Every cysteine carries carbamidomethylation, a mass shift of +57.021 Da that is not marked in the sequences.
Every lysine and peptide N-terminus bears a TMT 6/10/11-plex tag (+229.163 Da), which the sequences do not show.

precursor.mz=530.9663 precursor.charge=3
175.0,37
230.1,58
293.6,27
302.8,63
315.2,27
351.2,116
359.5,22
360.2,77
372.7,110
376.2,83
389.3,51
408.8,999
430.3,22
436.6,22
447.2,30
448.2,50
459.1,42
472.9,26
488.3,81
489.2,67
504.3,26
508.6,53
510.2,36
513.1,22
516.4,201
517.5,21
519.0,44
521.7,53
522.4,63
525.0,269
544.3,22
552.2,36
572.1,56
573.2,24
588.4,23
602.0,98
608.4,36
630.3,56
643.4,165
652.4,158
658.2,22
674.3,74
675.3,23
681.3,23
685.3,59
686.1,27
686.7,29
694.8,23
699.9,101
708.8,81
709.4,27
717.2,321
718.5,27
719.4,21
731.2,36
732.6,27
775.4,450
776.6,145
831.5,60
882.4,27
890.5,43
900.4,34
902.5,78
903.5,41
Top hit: SLRDDTWVTLR, probability 99%
Modified residues: only the fixed ones
Elemental formula: C67[13C]4H116N19[15N]O21
Monoisotopic mass: 1589.8728 Da
Precursor mass error: +2.7 ppm
Bonds covered: 8 of 10
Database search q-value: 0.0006
Source protein: Protein YgiW (ygiW, P0ADU6)
Precursor neutral mass: 1589.877 Da
Order not shown by the fragments: S1-L2, R3-D4
Annotated peaks:
175.0,37 [y_1]
230.1,58 [unassigned]
293.6,27 [unassigned]
302.8,63 [unassigned]
315.2,27 [unassigned]
351.2,116 [b_4^2+]
359.5,22 [unassigned]
360.2,77 [unassigned]
372.7,110 [unassigned]
376.2,83 [unassigned]
389.3,51 [y_3]
408.8,999 [b_5^2+]
430.3,22 [b_2]
436.6,22 [unassigned]
447.2,30 [unassigned]
448.2,50 [unassigned]
459.1,42 [unassigned]
472.9,26 [unassigned]
488.3,81 [y_4]
489.2,67 [unassigned]
504.3,26 [unassigned]
508.6,53 [unassigned]
510.2,36 [unassigned]
513.1,22 [unassigned]
516.4,201 [unassigned]
517.5,21 [unassigned]
519.0,44 [unassigned]
521.7,53 [unassigned]
522.4,63 [unassigned]
525.0,269 [precursor-H2O^3+]
544.3,22 [unassigned]
552.2,36 [unassigned]
572.1,56 [unassigned]
573.2,24 [unassigned]
588.4,23 [unassigned]
602.0,98 [b_8^2+]
608.4,36 [unassigned]
630.3,56 [unassigned]
643.4,165 [b_9-H2O^2+]
652.4,158 [b_9^2+]
658.2,22 [unassigned]
674.3,74 [y_5]
675.3,23 [y_5 13C]
681.3,23 [unassigned]
685.3,59 [unassigned]
686.1,27 [unassigned]
686.7,29 [unassigned]
694.8,23 [unassigned]
699.9,101 [b_10-H2O^2+]
708.8,81 [b_10^2+]
709.4,27 [unassigned]
717.2,321 [unassigned]
718.5,27 [unassigned]
719.4,21 [unassigned]
731.2,36 [unassigned]
732.6,27 [unassigned]
775.4,450 [y_6]
776.6,145 [y_6 13C]
831.5,60 [unassigned]
882.4,27 [unassigned]
890.5,43 [y_7]
900.4,34 [unassigned]
902.5,78 [unassigned]
903.5,41 [unassigned]

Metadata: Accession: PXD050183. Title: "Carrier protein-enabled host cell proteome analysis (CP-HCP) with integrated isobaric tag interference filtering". Species: Escherichia coli. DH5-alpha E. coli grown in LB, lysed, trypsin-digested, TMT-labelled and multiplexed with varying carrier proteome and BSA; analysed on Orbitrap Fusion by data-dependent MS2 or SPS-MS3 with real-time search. The sample: strain: DH5-alpha; material: cell lysate digest; medium: LB broth. Cleavage enzyme: trypsin. For these measurements the instrument was Orbitrap Fusion and fragmentation was done by CID. Fragment masses are of low resolution, good to about 0.5 m/z.